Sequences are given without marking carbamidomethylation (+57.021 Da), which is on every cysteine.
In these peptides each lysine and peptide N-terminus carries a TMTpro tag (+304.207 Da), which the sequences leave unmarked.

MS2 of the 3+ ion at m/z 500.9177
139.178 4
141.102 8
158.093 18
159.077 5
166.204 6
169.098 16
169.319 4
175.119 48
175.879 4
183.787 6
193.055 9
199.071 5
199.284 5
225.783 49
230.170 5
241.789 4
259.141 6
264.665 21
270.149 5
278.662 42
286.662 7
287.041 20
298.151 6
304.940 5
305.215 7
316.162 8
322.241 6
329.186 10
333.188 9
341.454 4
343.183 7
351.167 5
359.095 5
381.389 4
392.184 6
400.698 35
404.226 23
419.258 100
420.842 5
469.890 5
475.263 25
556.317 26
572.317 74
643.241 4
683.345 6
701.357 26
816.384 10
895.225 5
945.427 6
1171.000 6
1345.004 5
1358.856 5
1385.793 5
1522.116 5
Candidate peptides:
#1 NHEDEPAAGTR	99%
Mods: only the fixed ones | Theoretical neutral mass: 1499.7289 Da | Precursor mass error: +1.6 ppm | Matched intensity: 69% | Bond coverage: 9 of 10 | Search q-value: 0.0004 | Protein: La ribonucleoprotein domain family, member 6 (Predicted) (Larp6, A6J549) | Location: 305-315 | Protein's organism: Rattus norvegicus | Neutral mass: 1499.731 Da | Residues the ladder does not order: G9-T10
Peak annotations:
175.119 → y1
333.188 → y3
404.226 → y4
475.263 → y5
572.317 → y6
286.662 → y6²⁺
701.357 → y7
816.384 → y8
945.427 → y9
419.258 → b1
556.317 → b2
278.662 → b2²⁺
343.183 → b3²⁺
400.698 → b4²⁺
158.093 → y1-NH3
259.141 → y2-NH3
316.162 → y3-NH3
683.345 → y7-H2O
270.149 → b2-NH3²⁺
392.184 → b4-NH3²⁺
141.102 → internal PA-CO
159.077 → internal GT
169.098 → internal PA
305.215 → intact tag

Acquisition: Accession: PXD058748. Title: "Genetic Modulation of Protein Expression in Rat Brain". The sample comes from Rattus norvegicus. The sample: material: whole brain. Proteolysis: trypsin. Instrument: Orbitrap Fusion, HCD.